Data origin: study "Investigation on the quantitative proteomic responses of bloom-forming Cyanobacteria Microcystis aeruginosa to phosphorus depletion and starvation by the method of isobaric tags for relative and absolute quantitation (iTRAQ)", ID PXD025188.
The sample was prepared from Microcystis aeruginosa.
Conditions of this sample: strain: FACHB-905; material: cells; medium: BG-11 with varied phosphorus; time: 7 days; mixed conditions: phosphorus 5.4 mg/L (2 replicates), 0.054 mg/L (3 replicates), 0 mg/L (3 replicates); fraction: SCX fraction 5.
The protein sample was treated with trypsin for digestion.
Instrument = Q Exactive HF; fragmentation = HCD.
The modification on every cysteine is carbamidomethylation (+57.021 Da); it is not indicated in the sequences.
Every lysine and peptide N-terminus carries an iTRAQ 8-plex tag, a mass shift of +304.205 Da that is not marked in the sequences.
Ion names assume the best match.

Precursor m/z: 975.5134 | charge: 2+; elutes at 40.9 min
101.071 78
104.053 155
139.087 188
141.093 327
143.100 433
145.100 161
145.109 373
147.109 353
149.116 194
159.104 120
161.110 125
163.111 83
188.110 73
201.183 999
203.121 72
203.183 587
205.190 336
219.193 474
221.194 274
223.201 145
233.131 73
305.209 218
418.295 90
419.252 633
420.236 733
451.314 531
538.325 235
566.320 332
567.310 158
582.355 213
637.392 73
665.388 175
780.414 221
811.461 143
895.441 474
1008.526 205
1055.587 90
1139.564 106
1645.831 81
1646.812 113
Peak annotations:
| m/z | ion |
|---|---|
| 101.071 | imm. Q |
| 104.053 | imm. M |
| 305.209 | tag ion |
| 419.252 | b1+ |
| 451.314 | y1+ |
| 538.325 | a2+ |
| 566.320 | b2+ |
| 582.355 | y2+ |
| 637.392 | a3+ |
| 665.388 | b3+ |
| 780.414 | b4+ |
| 811.461 | y4+ |
| 895.441 | b5+ |
| 1008.526 | b6+ |
| 1055.587 | y6+ |
| 1139.564 | b7+ |
Peptide candidates:
* NFVDDLMTQMK	0.99
Modifications: only the fixed ones
Precursor mass error: -4.6 ppm
Share of listed intensity explained: 37%
Cleavages seen: 9 of 10
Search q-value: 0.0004
Source protein: Phasin family protein (MAE_54370, B0JGJ3)
Location: 45-55
Species: Microcystis aeruginosa
Neutral mass: 1949.012 Da
Residues whose order the peaks leave open: T8-Q9